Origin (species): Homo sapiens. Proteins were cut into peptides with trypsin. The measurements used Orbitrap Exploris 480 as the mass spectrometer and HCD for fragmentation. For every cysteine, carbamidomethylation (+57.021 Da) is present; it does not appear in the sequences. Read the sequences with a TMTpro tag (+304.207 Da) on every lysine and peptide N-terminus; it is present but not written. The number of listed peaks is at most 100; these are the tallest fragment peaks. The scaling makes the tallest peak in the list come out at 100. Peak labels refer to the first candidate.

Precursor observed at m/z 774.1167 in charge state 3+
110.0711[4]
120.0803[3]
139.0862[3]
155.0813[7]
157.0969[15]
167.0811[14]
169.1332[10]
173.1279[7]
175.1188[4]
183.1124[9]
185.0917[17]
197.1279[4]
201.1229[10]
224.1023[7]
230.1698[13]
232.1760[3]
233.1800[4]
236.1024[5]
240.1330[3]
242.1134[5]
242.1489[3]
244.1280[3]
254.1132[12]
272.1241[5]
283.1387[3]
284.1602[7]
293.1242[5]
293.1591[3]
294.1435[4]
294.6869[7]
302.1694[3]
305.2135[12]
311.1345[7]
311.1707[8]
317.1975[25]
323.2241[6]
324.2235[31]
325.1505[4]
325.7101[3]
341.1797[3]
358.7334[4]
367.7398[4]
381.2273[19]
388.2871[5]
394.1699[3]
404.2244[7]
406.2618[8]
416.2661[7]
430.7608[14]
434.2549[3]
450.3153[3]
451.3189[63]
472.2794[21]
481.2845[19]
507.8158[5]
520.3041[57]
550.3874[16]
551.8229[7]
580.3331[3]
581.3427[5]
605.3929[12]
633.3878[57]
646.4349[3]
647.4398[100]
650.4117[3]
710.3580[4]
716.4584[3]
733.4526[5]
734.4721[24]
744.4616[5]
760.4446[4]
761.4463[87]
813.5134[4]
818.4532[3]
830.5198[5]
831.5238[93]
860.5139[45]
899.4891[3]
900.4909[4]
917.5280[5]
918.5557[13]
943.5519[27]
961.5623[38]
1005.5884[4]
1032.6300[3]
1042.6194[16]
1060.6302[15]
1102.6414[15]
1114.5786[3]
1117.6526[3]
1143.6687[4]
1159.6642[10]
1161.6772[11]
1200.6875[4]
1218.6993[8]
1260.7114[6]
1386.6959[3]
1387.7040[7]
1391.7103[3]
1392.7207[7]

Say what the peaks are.
155.0813,internal GP
157.0969,internal PS-CO
167.0811,internal PS-H2O
169.1332,internal PV-CO
173.1279,internal VT-CO
183.1124,internal VT-H2O
185.0917,internal PS
197.1279,internal PV
201.1229,internal VT
224.1023,internal GPS-H2O
242.1134,internal GPS
242.1489,internal IQ
254.1132,internal PSS-H2O
272.1241,internal PSS
284.1602,internal SPV
302.1694,internal TVT
305.2135,whole tag
324.2235,y3++
358.7334,y4-H2O++
367.7398,y4++
406.2618,b1+
416.2661,y5++
451.3189,y1+
520.3041,b2+
550.3874,y2+
551.8229,y8++
580.3331,y9++
605.3929,a3+
633.3878,b3+
647.4398,y3+
716.4584,y4-H2O+
733.4526,a4+
734.4721,y4+
761.4463,b4+
813.5134,y5-H2O+
831.5238,y5+
860.5139,b5+
918.5557,y6+
943.5519,b6-H2O+
961.5623,b6+
1005.5884,y7+
1032.6300,a7+
1042.6194,b7-H2O+
1060.6302,b7+
1102.6414,y8+
1143.6687,b8-H2O+
1159.6642,y9+
1161.6772,b8+
1200.6875,b9-H2O+
1218.6993,b9+
1260.7114,y10+

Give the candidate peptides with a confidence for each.
TNIQVTVTGPSSPSPVK - almost certain, 99%

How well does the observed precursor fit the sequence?
The calculated m/z comes out at 774.1171, for an error of -0.5 ppm.